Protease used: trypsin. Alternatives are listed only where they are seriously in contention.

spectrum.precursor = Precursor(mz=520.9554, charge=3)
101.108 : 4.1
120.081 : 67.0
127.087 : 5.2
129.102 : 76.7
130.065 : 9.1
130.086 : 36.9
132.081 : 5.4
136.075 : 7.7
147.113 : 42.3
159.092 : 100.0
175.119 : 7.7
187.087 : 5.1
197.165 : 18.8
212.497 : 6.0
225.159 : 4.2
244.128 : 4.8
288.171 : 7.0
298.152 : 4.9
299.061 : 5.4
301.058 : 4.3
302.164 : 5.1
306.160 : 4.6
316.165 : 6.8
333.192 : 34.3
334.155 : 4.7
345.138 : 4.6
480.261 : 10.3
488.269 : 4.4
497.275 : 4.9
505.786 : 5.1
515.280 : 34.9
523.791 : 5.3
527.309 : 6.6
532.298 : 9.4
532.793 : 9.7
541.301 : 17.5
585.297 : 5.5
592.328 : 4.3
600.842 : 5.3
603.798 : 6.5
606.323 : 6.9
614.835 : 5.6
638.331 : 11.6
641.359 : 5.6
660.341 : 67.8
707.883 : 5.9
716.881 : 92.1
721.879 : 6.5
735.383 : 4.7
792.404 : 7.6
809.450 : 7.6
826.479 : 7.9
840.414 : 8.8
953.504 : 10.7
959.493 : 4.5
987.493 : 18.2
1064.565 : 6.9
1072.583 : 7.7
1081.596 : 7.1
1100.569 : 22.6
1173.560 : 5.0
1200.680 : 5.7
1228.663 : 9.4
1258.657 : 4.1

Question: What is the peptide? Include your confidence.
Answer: KILREEGPSAFWK
Assignment confidence: very strong, 99%

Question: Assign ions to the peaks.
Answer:
| m/z | ion |
|---|---|
| 147.113 | y1 |
| 333.192 | y2 |
| 480.261 | y3 |
| 638.331 | y5 |
| 735.383 | y6 |
| 792.404 | y7 |
| 603.798 | y10++ |
| 660.341 | y11++ |
| 716.881 | y12++ |
| 826.479 | b7 |
| 505.786 | b9++ |
| 1081.596 | b10 |
| 541.301 | b10++ |
| 1228.663 | b11 |
| 614.835 | b11++ |
| 707.883 | b12++ |
| 129.102 | y1-H2O |
| 130.086 | y1-NH3 |
| 316.165 | y2-NH3 |
| 225.159 | b2-NH3 |
| 809.450 | b7-NH3 |
| 497.275 | b9-NH3++ |
| 1064.565 | b10-NH3 |
| 532.298 | b10-H2O++ |
| 532.793 | b10-NH3++ |
| 606.323 | b11-NH3++ |
| 101.108 | a1 |
| 1200.680 | a11 |
| 515.280 | parent-NH3+++ |
| 306.160 | internal FW-CO |
| 334.155 | internal FW |
| 120.081 | imm F |
| 159.092 | imm W |

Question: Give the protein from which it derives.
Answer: Electrogenic aspartate/glutamate antiporter SLC25A12, mitochondrial (Slc25a12, Q8BH59), residues 566 to 578.

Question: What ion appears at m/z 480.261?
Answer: The ion y3 accounts for m/z 480.261: the last 3 residues (FWK), charge 1+.